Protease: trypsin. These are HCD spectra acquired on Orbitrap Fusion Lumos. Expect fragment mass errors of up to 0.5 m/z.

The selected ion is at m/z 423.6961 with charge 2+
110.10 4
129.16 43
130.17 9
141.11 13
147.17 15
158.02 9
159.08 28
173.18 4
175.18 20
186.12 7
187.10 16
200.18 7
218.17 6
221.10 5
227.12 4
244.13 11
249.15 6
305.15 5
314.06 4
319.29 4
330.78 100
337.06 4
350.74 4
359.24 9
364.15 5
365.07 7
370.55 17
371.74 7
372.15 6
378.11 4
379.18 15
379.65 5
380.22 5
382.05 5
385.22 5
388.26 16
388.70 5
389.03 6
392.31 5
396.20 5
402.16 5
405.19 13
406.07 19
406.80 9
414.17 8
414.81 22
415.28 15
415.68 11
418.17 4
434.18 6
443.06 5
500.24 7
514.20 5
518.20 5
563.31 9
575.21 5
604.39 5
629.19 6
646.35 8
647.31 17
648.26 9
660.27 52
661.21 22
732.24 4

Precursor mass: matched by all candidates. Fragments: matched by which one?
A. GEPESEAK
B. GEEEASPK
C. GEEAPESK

GEPESEAK, option A. Match counts for b and y ions: 9 for A, 6 for B and 4 for C.

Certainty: very high
What each peak is:
y1-H2O+: 129.16
y1+: 147.17
a2+: 159.08
b2+: 187.10
y2-H2O+: 200.18
y2+: 218.17
y6++: 330.78
p-H2O++: 414.81
y4+: 434.18
b5+: 500.24
y5+: 563.31
b6+: 629.19
y6+: 660.27
y6+ 13C: 661.21